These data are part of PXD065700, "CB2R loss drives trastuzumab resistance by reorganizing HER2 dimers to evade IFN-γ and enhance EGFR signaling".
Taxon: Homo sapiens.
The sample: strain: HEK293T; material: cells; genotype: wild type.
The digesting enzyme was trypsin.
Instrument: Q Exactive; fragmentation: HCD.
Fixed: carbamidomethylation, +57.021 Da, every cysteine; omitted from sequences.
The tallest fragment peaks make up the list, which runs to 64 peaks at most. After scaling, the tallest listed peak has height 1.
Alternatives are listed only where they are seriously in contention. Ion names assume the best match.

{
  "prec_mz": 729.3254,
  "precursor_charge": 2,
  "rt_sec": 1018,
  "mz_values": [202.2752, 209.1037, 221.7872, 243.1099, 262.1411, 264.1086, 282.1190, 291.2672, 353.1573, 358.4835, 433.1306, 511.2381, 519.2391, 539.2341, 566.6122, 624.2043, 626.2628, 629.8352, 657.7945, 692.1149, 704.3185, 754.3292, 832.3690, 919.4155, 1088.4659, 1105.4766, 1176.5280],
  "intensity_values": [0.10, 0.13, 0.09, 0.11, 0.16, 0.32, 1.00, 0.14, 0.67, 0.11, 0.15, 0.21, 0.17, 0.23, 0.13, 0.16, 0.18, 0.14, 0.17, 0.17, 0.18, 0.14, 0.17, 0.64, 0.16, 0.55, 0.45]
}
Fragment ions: 262.1411 is y2; 519.2391 is y4; 704.3185 is y6; 832.3690 is y8; 919.4155 is y9; 1105.4766 is y10; 1176.5280 is y11; 282.1190 is b3; 353.1573 is b4; 539.2341 is b5; 626.2628 is b6; 754.3292 is b8; 1088.4659 is y10-NH3; 264.1086 is b3-H2O; 511.2381 is a5; 209.1037 is internal HA; 243.1099 is internal NQ
Top candidate: SGHAWSGAANQEDK, very high, 99%
PTMs: none; Theoretical neutral mass: 1456.6331 Da; Precursor mass error: +2.1 ppm; Matched intensity: 80%; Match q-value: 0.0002; Residues whose order the peaks leave open: S1-H3, G7-A8, A9-N10, Q11-E12, D13-K14